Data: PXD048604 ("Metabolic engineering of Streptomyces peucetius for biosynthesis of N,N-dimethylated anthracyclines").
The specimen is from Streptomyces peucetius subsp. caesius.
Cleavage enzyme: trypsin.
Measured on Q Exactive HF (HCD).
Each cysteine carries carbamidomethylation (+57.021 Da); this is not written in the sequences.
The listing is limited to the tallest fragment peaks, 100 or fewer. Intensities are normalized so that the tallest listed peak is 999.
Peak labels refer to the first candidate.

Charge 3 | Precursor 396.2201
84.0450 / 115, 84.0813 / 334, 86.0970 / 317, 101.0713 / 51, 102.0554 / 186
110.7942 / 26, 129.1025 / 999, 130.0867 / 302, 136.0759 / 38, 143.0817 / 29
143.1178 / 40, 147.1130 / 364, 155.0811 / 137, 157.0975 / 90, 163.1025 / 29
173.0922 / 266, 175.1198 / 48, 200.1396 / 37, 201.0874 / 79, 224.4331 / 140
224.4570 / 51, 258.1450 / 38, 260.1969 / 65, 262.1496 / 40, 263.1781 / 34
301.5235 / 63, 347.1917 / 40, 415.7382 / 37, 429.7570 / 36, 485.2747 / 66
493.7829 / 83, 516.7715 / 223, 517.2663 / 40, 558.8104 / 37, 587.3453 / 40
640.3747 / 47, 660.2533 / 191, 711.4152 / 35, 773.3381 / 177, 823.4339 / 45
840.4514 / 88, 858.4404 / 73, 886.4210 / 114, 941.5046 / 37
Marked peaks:
84.0450 immonium E-H2O
84.0813 immonium K-NH3
86.0970 immonium L/I
101.0713 immonium Q
102.0554 immonium E
129.1025 y(1)-H2O
130.0867 y(1)-NH3
147.1130 y(1)
173.0922 a(2)
201.0874 b(2)
258.1450 y(2)-H2O
347.1917 y(3)
429.7570 y(7)^2+
485.2747 y(8)-NH3^2+
493.7829 y(8)^2+
711.4152 b(6)
823.4339 b(7)-NH3
840.4514 b(7)
Interpretation: AEQLRLEAEK - 99%
Molecular formula: C50H87N15O18
Error: +2.6 ppm
Bonds covered: 5 of 9
Source protein: Cellulose-binding protein (OGH68_25175, A0ABY6IFF8)
Stretches of unproven order: A1-E2, L4-L6, A8-E9